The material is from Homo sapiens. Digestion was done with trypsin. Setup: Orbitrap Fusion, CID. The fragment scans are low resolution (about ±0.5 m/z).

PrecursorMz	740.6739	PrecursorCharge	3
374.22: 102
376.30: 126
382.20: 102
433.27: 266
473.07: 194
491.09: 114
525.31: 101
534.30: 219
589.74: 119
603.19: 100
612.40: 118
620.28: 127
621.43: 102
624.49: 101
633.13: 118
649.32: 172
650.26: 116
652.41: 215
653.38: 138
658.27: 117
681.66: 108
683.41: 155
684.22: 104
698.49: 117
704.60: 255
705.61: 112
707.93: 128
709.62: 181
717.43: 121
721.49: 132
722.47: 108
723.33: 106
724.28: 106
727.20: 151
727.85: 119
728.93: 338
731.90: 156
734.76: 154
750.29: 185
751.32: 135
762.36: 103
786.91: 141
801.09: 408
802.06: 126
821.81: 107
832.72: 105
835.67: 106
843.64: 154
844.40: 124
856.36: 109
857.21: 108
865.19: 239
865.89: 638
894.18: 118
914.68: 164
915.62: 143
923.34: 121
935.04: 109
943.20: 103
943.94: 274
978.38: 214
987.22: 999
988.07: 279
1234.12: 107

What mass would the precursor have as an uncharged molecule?
Result 2219.000 Da; calc: (m/z − 1.00728) × 3.

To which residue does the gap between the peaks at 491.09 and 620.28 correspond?
Observed 129.19, residue mass 129.04, matched to glutamate (E).

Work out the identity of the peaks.
y1 (376.30), y2 (433.27), y3 (534.30), y4 (649.32), y5 (750.29), y9^2 (589.74), y13^2 (801.09), y14^2 (865.89), y17^2 (987.22), b5 (491.09), b6 (620.28), b5-H2O (473.07), parent-H2O^3 (734.76)

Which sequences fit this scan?
  SC(cam)SGVEFSTSGHAYTDTGK(tmt) 99%

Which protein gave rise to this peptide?
Non-selective voltage-gated ion channel VDAC3 (VDAC3, Q9Y277), residues 35 to 53.

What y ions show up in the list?
y1, y2, y3, y4, y5, y9, y13, y14 and y17.

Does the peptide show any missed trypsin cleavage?
None present.

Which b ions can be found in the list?
b5 and b6.